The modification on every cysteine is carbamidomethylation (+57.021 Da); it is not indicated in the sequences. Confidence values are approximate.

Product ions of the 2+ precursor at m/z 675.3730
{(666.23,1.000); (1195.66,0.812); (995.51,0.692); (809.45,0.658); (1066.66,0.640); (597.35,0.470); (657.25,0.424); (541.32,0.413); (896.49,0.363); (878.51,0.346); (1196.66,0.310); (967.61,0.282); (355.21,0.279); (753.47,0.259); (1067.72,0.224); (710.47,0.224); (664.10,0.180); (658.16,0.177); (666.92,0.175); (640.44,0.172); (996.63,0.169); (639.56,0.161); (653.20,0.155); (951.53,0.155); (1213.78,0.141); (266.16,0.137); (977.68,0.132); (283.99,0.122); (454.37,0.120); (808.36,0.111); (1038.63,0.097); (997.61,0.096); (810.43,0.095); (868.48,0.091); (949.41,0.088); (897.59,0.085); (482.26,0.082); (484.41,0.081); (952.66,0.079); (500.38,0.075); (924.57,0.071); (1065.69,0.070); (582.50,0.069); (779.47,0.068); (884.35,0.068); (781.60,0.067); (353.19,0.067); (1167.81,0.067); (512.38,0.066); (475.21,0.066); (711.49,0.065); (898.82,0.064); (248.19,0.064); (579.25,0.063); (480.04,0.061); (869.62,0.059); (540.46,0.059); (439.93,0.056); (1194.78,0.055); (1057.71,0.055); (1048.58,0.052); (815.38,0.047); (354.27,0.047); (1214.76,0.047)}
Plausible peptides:
* VSR[Label:13C(6)15N(4)]EDIVSVAEK[Label:13C(6)15N(2)] 0.99
Mods: a heavy SILAC label on R3 and a heavy SILAC label on K12; Molecular formula: C44[13C]12H98N10[15N]6O21; Bonds covered: 10 of 11; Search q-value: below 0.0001; Organism: Staphylococcus aureus; Precursor neutral mass: 1348.731 Da; Residues the ladder does not order: V1-S2
Peaks accounted for: 266.16 [y2-H2O], 353.19 [b3], 355.21 [y3], 454.37 [y4], 482.26 [b4], 541.32 [y5], 579.25 [b5-H2O], 582.50 [y10++], 597.35 [b5], 640.44 [y6], 666.23 [p-H2O++], 710.47 [b6], 711.49 [b6 M+1], 753.47 [y7], 809.45 [b7], 810.43 [b7 M+1], 868.48 [y8], 869.62 [y8 M+1], 878.51 [b8-H2O], 896.49 [b8], 897.59 [b8 M+1], 967.61 [a9], 995.51 [b9], 996.63 [b9 M+1], 1038.63 [a10], 1048.58 [b10-H2O], 1066.66 [b10], 1067.72 [b10 M+1], 1195.66 [b11], 1196.66 [b11 M+1]

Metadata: Sample species: Staphylococcus aureus subsp. aureus str. Newman. Sample conditions: strain: Newman; material: cells; medium: chemically defined medium without methionine; treatment: methionine addition after methionine deprivation; dose: 10 mM methionine. Protease used: trypsin. Fragment masses are of low resolution, good to about 0.5 m/z.